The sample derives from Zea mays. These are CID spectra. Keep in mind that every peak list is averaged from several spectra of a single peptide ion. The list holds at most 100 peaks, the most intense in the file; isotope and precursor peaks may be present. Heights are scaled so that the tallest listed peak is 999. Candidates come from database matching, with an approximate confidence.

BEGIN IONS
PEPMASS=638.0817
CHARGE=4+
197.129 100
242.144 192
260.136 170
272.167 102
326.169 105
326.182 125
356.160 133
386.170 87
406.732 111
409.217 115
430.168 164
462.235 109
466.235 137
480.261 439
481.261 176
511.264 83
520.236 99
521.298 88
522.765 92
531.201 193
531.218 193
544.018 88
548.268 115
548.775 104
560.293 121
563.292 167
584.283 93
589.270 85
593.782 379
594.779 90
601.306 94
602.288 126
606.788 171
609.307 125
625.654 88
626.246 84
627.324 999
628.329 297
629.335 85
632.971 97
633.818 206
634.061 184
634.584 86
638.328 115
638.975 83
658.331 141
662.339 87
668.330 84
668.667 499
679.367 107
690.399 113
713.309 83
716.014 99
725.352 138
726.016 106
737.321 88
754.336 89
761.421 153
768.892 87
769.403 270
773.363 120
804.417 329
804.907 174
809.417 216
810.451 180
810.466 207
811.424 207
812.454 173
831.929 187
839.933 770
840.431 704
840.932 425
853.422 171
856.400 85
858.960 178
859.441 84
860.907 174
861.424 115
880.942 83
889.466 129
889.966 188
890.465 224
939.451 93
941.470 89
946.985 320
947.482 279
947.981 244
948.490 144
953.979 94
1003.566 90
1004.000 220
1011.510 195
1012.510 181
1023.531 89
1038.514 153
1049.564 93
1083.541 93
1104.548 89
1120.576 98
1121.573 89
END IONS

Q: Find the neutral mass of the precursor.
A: 2548.298 Da [(m/z − 1.00728) × 4].

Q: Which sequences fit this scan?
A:
1. QLTWQDVAAYRPPPDALFAHPR 0.99

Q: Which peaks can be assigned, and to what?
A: 242.144: b2; 272.167: y2; 326.169: b3-NH3; 409.217: y3; 430.168: int WQD; 462.235: int AAYR; 480.261: y4; 481.261: y4 M+1; 511.264: b4-H2O; 531.218: int TWQD; 560.293: y15^3+; 609.307: y11^2+; 627.324: y5; 628.329: y5 M+1; 629.335: y5 M+2; 633.818: p-NH3^4+; 634.061: p-NH3^4+ M+1; 658.331: b11-NH3^2+; 754.336: b6-H2O; 768.892: y13^2+; 804.417: y14^2+; 804.907: y14^2+ M+1; 811.424: y7; 839.933: y15^2+; 840.431: y15^2+ M+1; 840.932: y15^2+ M+2; 853.422: b7-H2O; 860.907: b15-H2O^2+; 861.424: b15-NH3^2+; 880.942: y16-NH3^2+; 889.466: y16^2+; 889.966: y16^2+ M+1; 890.465: y16^2+ M+2; 946.985: y17^2+; 947.482: y17^2+ M+1; 947.981: y17^2+ M+2; 948.490: y17^2+ M+3; 1023.531: y9; 1120.576: y10; 1121.573: y10 M+1